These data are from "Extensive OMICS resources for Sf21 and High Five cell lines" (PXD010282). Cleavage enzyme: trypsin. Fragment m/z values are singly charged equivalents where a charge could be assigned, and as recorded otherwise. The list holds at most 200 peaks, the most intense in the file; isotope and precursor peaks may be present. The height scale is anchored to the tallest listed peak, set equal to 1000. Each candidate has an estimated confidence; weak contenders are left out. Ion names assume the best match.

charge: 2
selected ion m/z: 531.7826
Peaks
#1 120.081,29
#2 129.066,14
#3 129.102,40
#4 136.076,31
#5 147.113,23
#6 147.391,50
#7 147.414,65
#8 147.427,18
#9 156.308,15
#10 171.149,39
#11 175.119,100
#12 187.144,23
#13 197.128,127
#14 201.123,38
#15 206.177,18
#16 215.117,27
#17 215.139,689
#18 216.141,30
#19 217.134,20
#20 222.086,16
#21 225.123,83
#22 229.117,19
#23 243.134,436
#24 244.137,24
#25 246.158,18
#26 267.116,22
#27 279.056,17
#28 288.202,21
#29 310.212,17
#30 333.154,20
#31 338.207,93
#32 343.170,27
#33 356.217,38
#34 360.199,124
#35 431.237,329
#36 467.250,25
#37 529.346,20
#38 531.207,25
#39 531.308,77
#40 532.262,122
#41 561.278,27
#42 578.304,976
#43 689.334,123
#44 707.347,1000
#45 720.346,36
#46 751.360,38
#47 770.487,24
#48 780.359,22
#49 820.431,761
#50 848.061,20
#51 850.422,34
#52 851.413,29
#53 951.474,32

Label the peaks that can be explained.
707.347  y6
578.304  y5
820.431  y7
215.139  a2
243.134  b2
431.237  y4
360.199  y3
689.334  y6-H2O
175.119  y1
338.207  b3-H2O
225.123  b2-H2O
356.217  b3
216.141  a2 iso1
120.081  immonium F
561.278  y5-NH3
343.170  y3-NH3
467.250  b4-H2O
244.137  b2 iso1
333.154  FAN internal
246.158  y2

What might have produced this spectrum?
ELLEFANAR
Confidence in the match: 99%
Alternative assignments: -

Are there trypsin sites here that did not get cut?
None present.

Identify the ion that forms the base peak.
m/z 707.347 is due to y6, that is, the last 6 residues (EFANAR), charge 1+.

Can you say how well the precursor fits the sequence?
m/z (calc) = 531.7826; error = +0.1 ppm.